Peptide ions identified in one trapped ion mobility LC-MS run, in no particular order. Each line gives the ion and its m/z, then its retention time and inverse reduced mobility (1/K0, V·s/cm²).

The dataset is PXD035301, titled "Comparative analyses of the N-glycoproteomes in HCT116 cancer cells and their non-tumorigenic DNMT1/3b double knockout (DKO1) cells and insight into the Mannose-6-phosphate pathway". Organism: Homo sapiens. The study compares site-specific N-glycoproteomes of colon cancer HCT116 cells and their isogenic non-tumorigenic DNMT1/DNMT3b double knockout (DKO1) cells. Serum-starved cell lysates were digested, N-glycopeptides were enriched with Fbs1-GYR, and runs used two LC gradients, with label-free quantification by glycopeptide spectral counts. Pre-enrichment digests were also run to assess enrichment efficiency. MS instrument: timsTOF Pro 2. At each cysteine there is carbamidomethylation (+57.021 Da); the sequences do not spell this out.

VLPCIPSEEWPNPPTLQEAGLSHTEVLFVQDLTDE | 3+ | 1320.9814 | 51.0 min | 1.166
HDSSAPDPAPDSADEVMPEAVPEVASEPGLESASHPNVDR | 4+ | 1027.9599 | 34.7 min | 1.139
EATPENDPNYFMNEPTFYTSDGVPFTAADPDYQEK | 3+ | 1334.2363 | 47.0 min | 1.206
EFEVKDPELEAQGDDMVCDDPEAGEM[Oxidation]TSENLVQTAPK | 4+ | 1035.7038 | 36.7 min | 1.119
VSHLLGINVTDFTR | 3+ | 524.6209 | 35.5 min | 0.789
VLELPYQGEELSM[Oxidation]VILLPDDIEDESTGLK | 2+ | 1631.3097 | 50.9 min | 1.437
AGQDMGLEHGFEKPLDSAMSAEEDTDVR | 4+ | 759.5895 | 34.0 min | 1.005
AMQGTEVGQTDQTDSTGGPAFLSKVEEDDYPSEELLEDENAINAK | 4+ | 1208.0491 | 44.4 min | 1.174
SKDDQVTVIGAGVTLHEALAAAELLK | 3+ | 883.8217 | 48.7 min | 1.012
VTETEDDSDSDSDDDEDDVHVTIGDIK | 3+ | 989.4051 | 28.6 min | 0.984
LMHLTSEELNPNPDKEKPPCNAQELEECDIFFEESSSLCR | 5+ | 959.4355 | 39.3 min | 1.121
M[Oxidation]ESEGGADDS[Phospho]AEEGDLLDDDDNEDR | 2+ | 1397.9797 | 28.3 min | 1.276
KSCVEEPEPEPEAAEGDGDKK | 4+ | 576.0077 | 11.6 min | 0.825
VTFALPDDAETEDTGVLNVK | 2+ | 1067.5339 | 40.7 min | 1.217
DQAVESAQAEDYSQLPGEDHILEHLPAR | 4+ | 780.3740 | 35.1 min | 0.971
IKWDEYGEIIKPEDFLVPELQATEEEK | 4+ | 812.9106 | 48.6 min | 0.926
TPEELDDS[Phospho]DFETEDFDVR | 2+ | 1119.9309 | 40.0 min | 1.185
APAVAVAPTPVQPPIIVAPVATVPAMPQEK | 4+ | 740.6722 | 48.1 min | 1.037
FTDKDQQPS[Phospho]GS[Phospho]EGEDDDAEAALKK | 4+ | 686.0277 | 19.3 min | 0.851
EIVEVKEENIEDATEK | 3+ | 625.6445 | 22.7 min | 0.831